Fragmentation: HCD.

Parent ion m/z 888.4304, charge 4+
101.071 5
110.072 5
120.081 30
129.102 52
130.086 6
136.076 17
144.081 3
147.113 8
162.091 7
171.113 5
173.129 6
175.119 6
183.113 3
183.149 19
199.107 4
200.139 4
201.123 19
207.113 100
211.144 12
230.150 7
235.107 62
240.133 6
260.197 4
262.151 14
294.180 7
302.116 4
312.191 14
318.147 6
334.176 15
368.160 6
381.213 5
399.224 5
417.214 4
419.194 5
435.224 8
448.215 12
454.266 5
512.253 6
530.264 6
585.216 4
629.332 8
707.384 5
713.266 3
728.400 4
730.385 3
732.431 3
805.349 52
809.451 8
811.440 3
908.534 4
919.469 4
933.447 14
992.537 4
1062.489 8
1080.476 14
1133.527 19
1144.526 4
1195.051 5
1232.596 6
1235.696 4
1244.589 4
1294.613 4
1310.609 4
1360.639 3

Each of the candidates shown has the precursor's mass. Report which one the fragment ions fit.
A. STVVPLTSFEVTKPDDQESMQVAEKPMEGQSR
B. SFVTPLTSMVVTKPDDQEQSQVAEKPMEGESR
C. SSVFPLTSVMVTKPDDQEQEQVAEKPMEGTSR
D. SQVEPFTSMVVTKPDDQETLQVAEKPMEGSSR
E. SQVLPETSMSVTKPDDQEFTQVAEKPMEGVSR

B
b and y ions matched to peaks: 2 for A, 15 for B, 2 for C, 2 for D and 2 for E.

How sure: 0.99
Fragment assignments:
101.07  Q immonium
120.08  F immonium
171.11  internal-VA
173.13  internal-VT-CO
175.12  y1
183.11  internal-VT-H2O
183.15  internal-PL-CO
199.11  internal-TP
201.12  internal-VT
207.11  a2
211.14  internal-PL
230.15  internal-TK
235.11  b2
262.15  y2
294.18  internal-TPL-H2O
312.19  internal-TPL
318.15  internal-SMV
334.18  b3
399.22  internal-PLTS
417.21  b4-H2O
419.19  internal-TSMV
435.22  b4
448.22  y4
530.26  internal-PLTSM
585.22  internal-PDDQE
629.33  internal-PLTSMV
728.40  b7-H2O
805.35  y7
933.45  y8
1062.49  y9
1080.48  y19(2+)
1133.53  y10
1144.53  y20(2+)
1195.05  y21(2+)
1232.60  y11
1244.59  y22(2+)